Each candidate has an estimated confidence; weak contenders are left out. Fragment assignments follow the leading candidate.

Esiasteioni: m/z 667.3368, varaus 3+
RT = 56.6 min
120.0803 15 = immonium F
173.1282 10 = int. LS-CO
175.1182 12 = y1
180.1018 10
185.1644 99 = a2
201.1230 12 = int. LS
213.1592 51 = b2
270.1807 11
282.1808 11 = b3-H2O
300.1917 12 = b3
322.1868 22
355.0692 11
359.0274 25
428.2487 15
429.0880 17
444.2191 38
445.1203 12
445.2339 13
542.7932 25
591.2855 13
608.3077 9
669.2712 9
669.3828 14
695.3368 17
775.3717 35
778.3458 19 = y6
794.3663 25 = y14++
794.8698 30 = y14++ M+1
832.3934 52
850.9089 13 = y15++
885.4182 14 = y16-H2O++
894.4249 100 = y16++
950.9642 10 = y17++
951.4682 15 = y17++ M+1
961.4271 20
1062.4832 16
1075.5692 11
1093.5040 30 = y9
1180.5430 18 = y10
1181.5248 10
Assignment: VLSIAQAHSPAFSC[Carbamidomethyl]EQVR (0.99)
Formula: C86H138N26O27S
Error: -3.0 ppm
Share of listed intensity explained: 55%
Backbone bonds with an ion: 8 of 17
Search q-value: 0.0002
Observed mass: 1998.989 Da

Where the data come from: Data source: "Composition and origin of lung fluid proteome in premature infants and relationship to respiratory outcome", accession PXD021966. Sample species: Homo sapiens. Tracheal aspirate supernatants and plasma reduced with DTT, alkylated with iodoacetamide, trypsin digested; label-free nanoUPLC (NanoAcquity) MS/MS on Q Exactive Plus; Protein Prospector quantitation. Sample details: material: tracheal aspirate; clinical group: intubated premature infant with lung injury. Digestion was done with trypsin. For these spectra the fragmentation method was HCD.